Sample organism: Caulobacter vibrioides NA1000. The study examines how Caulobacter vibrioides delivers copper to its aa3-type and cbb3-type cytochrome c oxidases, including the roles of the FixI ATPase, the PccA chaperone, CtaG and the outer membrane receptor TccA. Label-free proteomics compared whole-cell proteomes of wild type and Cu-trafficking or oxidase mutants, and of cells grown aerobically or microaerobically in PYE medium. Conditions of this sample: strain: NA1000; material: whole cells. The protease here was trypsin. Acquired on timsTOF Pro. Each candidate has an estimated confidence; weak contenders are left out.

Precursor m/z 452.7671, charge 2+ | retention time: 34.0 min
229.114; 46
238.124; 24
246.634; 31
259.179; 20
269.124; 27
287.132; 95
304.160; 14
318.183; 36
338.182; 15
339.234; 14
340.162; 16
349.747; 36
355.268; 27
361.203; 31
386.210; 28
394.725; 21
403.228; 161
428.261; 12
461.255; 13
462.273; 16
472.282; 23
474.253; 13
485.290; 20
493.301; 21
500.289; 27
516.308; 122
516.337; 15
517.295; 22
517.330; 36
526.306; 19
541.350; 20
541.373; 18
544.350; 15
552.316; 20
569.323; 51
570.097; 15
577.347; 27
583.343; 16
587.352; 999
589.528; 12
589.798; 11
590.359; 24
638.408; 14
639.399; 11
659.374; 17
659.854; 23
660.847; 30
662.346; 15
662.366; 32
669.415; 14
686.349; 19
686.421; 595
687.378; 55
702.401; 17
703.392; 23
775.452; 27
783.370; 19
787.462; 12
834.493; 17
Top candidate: AFVALVER
Chance of being right: 99%
Elemental formula: C42H69N11O11
Theoretical neutral mass: 903.5178 Da
Error: +2.0 ppm
Share of listed intensity explained: 65%
Backbone bonds with an ion: 5 of 7
Species: Caulobacter vibrioides
Observed mass: 903.520 Da
Order not fixed by the main ion series: A1-F2, E7-R8
Annotated peaks:
mz,ion
287.132,y2-NH3
304.160,y2
318.183,b3
386.210,y3-NH3
403.228,y3
516.308,y4
587.352,y5
686.421,y6